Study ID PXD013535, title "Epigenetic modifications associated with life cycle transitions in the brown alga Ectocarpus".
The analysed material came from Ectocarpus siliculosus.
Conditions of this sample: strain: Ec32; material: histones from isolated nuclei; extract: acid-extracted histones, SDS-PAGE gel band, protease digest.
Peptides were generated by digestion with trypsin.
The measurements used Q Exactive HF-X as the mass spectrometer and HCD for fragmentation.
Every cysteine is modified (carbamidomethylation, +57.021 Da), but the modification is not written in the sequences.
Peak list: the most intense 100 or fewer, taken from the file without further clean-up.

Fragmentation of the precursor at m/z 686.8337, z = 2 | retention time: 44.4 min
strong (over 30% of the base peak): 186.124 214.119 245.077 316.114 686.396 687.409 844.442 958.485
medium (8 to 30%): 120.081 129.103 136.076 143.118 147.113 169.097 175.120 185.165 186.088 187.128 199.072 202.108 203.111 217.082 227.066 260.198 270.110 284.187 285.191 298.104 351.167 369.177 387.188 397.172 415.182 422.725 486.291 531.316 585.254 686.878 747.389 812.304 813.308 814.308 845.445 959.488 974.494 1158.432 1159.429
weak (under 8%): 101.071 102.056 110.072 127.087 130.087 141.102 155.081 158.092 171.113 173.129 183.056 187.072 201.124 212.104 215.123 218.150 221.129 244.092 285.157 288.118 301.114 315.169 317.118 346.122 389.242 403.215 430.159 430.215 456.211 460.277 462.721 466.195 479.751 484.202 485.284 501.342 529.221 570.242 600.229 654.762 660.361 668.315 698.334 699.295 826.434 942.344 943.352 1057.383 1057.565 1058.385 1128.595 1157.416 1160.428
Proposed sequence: EDAVNPSEAAELK (prob. 0.99)
Elemental formula: C57H93N15O24; Calculated mass: 1371.6518 Da; Error: +0.8 ppm; Intensity explained: 51%; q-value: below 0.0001; Residues whose order the peaks leave open: E1-D2
Marked peaks: 102.056 = a1; 129.103 = y1-H2O; 130.087 = y1-NH3; 143.118 = internal AV-CO; 147.113 = y1; 171.113 = internal AV; 186.124 = internal VN-CO; 187.072 = internal DA; 187.128 = internal VN-CO isotope; 212.104 = internal NP; 214.119 = internal VN; 215.123 = internal VN isotope; 217.082 = a2; 227.066 = b2-H2O; 245.077 = b2; 260.198 = y2; 285.157 = internal AVN; 288.118 = a3; 298.104 = b3-H2O; 316.114 = b3; 317.118 = b3 isotope; 387.188 = a4; 389.242 = y3; 397.172 = b4-H2O; 415.182 = b4; 422.725 = y8++; 456.211 = internal PSEAA; 460.277 = y4; 479.751 = y9++; 529.221 = b5; 531.316 = y5; 585.254 = internal PSEAAE; 660.361 = y6; 747.389 = y7; 826.434 = y8-H2O; 844.442 = y8; 845.445 = y8 isotope; 958.485 = y9; 959.488 = y9 isotope; 1128.595 = y11